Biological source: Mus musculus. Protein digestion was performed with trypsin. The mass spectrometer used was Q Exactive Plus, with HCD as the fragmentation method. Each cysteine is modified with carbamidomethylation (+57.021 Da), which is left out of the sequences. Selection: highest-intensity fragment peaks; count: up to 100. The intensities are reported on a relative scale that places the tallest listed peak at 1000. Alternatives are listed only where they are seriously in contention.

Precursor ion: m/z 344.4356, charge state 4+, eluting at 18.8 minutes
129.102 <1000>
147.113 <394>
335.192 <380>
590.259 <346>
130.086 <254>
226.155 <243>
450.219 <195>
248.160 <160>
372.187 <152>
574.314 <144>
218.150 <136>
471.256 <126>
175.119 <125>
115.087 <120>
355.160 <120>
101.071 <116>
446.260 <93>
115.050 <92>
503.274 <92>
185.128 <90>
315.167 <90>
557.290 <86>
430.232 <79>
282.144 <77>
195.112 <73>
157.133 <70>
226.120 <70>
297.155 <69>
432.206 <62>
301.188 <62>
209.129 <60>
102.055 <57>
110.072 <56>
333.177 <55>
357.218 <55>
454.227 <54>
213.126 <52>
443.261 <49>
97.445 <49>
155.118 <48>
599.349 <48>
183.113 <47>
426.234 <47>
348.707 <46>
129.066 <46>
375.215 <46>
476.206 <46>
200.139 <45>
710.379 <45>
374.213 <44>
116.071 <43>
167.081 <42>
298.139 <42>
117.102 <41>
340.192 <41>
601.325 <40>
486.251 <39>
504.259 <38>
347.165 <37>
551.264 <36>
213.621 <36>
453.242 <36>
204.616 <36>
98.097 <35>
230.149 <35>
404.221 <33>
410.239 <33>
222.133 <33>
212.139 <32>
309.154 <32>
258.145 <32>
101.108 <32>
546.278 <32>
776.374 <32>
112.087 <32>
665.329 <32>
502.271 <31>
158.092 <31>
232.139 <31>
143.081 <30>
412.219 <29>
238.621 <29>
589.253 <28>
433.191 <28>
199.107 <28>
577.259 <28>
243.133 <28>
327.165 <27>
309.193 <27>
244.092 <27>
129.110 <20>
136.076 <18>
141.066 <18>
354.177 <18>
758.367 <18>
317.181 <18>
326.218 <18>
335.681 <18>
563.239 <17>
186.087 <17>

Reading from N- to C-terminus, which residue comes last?
That is lysine (K).

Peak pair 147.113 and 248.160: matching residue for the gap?
A difference of 101.047 is observed; it matches threonine (T), residue mass 101.048.

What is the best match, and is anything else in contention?
#1 KADGVKPQTN(+0.98)STK (firm)

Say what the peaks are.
{"imm(Q)": 101.071, "a1": 101.108, "y2-NH3++": 116.071, "y1-H2O": 129.102, "y1-NH3": 130.086, "y1": 147.113, "b2-NH3": 183.113, "b2": 200.139, "y2-H2O": 230.149, "internal-ADG": 244.092, "y2": 248.160, "b3-H2O": 297.155, "b3-NH3": 298.139, "internal-PQT-H2O": 309.154, "b3": 315.167, "y3-H2O": 317.181, "internal-PQT": 327.165, "y3": 335.192, "b7-NH3++": 340.192, "b7++": 348.707, "b4-H2O": 354.177, "b4-NH3": 355.160, "b4": 372.187, "b8-NH3++": 404.221, "y4-H2O": 432.206, "y4-NH3": 433.191, "a5": 443.261, "y4": 450.219, "b5-H2O": 453.242, "b5-NH3": 454.227, "b5": 471.256, "y9++": 502.271, "y5": 551.264, "b6": 599.349, "y7-H2O": 758.367, "y7": 776.374}